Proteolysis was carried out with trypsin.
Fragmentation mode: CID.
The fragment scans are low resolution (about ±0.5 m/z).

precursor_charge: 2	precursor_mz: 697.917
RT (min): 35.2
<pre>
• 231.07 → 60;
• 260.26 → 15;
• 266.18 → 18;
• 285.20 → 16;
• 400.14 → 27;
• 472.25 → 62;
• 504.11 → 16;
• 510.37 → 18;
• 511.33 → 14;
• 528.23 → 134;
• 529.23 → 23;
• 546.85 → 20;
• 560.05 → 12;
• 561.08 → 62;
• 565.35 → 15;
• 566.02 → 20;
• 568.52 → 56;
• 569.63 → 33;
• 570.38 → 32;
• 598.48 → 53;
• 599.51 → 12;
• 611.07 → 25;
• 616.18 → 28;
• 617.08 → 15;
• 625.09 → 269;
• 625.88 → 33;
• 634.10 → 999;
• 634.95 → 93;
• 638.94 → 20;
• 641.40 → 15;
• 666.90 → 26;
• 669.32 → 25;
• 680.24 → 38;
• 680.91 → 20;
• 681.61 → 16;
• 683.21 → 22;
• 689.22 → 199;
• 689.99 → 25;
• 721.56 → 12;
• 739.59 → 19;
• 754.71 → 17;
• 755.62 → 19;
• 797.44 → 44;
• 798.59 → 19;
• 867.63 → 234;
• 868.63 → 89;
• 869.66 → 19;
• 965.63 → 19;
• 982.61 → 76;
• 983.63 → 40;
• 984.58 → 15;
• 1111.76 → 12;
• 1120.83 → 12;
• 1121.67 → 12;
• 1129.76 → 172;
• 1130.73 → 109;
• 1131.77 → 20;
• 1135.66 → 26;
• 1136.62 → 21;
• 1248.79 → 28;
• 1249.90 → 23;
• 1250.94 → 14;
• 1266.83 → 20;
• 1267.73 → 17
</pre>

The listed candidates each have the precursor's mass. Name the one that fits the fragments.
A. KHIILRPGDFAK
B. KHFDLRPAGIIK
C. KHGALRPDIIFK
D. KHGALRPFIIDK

B
How many b and y ions match? 7 for A, 19 for B, 8 for C and 9 for D.

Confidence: secure
Peak annotations: 260.26 (y2), 528.23 (b4), 529.23 (b4 isotope), 598.48 (y6), 599.51 (y6 isotope), 625.09 (b11++ or y11-H2O++), 634.10 (y11++), 689.22 (precursor-H2O++), 797.44 (b6), 798.59 (b6 isotope), 867.63 (y8), 868.63 (y8 isotope), 982.61 (y9), 983.63 (y9 isotope), 1129.76 (y10), 1130.73 (y10 isotope), 1135.66 (b10), 1136.62 (b10 isotope)